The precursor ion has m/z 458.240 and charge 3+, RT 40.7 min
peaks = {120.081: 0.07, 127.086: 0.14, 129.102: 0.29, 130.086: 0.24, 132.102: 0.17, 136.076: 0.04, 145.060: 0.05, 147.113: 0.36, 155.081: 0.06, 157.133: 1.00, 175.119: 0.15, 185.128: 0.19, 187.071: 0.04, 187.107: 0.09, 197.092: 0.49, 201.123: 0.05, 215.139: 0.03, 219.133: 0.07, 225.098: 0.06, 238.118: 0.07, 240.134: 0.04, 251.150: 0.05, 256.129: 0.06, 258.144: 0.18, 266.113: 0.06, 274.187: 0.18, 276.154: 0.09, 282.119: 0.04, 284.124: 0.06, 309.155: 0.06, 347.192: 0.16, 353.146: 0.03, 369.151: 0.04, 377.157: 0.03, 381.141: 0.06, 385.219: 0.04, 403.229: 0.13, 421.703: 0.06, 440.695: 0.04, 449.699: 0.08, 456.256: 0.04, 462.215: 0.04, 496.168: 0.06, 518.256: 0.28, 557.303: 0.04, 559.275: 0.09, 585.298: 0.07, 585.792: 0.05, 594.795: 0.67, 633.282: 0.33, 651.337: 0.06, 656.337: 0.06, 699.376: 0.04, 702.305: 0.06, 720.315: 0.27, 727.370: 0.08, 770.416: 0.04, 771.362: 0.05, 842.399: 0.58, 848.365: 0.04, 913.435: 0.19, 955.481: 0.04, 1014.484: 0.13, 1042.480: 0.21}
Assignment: AIALRDEAADAEK - secure
Source protein: RCK N-terminal domain-containing protein (MARPO_0055s0072, A0A2R6WVD4); Residues: 259-271; Species: Marchantia polymorpha; Termini: one end was not made by the enzyme
Peak assignments: 157.133 (a2+), 594.795 (y11++), 147.113 (y1+), 129.102 (y1-H2O+), 130.086 (y1-NH3+), 185.128 (b2+), 258.144 (y2-H2O+), 347.192 (y3+), 559.275 (y10++), 276.154 (y2+), 651.337 (y12++), 585.792 (y11-H2O++), 462.215 (y4+), 385.219 (b7++), 848.365 (y8+), 456.256 (b9++)

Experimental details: Species: Marchantia polymorpha. The peptides result from digestion with trypsin. Setup: Orbitrap Exploris 480, HCD.